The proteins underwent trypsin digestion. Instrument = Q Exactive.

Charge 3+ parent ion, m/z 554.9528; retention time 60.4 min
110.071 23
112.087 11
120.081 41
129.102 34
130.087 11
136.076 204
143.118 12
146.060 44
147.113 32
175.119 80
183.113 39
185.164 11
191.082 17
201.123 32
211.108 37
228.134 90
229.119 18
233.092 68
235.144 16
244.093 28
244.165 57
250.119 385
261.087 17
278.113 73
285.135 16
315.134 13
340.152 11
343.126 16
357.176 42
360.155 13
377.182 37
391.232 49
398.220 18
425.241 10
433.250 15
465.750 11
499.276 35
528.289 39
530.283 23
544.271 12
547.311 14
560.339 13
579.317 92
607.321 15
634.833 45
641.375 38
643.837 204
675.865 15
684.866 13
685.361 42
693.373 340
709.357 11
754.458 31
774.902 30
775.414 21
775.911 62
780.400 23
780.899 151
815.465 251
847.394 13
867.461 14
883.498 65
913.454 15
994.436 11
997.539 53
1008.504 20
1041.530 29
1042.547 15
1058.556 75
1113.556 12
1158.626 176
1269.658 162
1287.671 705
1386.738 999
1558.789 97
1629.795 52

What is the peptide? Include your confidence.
{"NYVEVQDLEELRR": "99%"}

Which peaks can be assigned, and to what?
175.12 = y1, 815.47 = y6, 465.75 = y7(2+), 1058.56 = y8, 579.32 = y9(2+), 643.84 = y10(2+), 693.37 = y11(2+), 774.90 = y12(2+), 278.11 = b2, 377.18 = b3, 685.36 = y5-NH3, 1041.53 = y8-NH3, 634.83 = y10-H2O(2+), 261.09 = b2-NH3, 360.16 = b3-NH3, 250.12 = a2, 112.09 = Imm-R-NH3, 136.08 = Imm-Y
Likely interfering peptide: LNELLHFPK/2 at m/z 555.82, with 147.11 = y1, 228.13 = b2, 244.17 = y2, 357.18 = b3, 391.23 = y3, 528.29 = y4, 641.38 = y5, 754.46 = y6, 883.50 = y7, 997.54 = y8